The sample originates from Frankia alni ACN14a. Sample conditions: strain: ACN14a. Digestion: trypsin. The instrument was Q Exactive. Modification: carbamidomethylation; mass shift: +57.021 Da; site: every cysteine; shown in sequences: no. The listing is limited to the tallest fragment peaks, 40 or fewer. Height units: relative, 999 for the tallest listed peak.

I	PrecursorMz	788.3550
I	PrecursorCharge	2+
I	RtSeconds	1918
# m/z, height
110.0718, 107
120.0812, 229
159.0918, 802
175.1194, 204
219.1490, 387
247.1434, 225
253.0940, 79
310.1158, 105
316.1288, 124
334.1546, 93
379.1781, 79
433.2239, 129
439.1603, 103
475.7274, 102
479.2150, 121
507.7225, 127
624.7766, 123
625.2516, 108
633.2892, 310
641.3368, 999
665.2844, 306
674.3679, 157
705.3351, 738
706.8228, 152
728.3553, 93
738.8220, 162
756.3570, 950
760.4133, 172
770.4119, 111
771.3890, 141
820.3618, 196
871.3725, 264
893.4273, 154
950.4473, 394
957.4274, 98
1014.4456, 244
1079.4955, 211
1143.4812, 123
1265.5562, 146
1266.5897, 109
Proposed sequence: VFWEGHDPTQGM(ox)R - 0.99
Chemical formula: C69H98N20O21S | Calculated monoisotopic mass: 1574.6936 Da | Error: +1.2 ppm | Intensity explained: 87% | Protein match: Peptide methionine sulfoxide reductase MsrA (msrA, Q0RCK0) | Protein's organism: Frankia alni | Measured neutral mass: 1574.695 Da
Interpreted peaks:
ion	m/z
y1	175.1194
y3	379.1781
y6	705.3351
y7	820.3618
y8	957.4274
y8++	479.2150
y9	1014.4456
y9++	507.7225
y10	1143.4812
y11++	665.2844
y12++	738.8220
b2	247.1434
b3	433.2239
b6	756.3570
b7	871.3725
y6-CH4SO	641.3368
y8-CH4SO	893.4273
y9-CH4SO	950.4473
y9-CH4SO++	475.7274
y11-CH4SO++	633.2892
y12-CH4SO++	706.8228
a2	219.1490
a6	728.3553
int(HD)	253.0940
int(GHD)	310.1158
int(WE)	316.1288
int(FW)	334.1546
int(EGHD)	439.1603
imm H	110.0718
imm F	120.0812
imm W	159.0918